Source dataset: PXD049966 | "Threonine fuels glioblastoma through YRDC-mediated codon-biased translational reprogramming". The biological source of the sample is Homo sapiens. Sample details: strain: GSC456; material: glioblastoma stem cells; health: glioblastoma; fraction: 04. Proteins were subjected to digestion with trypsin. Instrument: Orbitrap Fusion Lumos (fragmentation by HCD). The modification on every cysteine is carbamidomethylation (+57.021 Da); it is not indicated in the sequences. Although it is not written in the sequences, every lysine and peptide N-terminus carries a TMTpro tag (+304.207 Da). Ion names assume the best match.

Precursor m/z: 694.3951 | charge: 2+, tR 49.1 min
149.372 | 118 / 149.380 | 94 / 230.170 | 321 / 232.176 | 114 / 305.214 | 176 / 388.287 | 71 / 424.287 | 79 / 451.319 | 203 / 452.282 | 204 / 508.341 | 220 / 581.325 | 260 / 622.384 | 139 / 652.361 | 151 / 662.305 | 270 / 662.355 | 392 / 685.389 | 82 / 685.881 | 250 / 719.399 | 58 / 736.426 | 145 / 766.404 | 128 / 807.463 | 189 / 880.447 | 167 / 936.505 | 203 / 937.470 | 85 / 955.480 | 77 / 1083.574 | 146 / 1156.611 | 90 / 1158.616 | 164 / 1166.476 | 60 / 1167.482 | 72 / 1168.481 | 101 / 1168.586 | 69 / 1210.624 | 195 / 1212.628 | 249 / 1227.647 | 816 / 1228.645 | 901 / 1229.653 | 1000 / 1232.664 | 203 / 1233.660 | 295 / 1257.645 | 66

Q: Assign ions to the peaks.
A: 451.319 (y1 +K); 508.341 (y2 +G); 622.384 (y3 +N); 736.426 (y4 +N); 807.463 (y5 +A); 936.505 (y6 +E); 452.282 (b1 +F); 581.325 (b2 +E); 652.361 (b3 +A); 766.404 (b4 +N); 880.447 (b5 +N); 937.470 (b6 +G); 719.399 (y4-NH3); 424.287 (a1); 685.389 (parent-H2O^2); 685.881 (parent-NH3^2); 305.214 (cleaved tag)

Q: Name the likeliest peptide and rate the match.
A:
* FEANNGK (prob. 0.99)

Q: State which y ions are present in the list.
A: y1, y2, y3, y4, y5 and y6.

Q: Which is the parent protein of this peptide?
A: Leucine--tRNA ligase, cytoplasmic (LARS1, Q9P2J5), residues 959 to 965.

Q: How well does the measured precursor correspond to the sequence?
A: The calculated m/z equals 694.3949; accordingly, the error equals +0.3 ppm.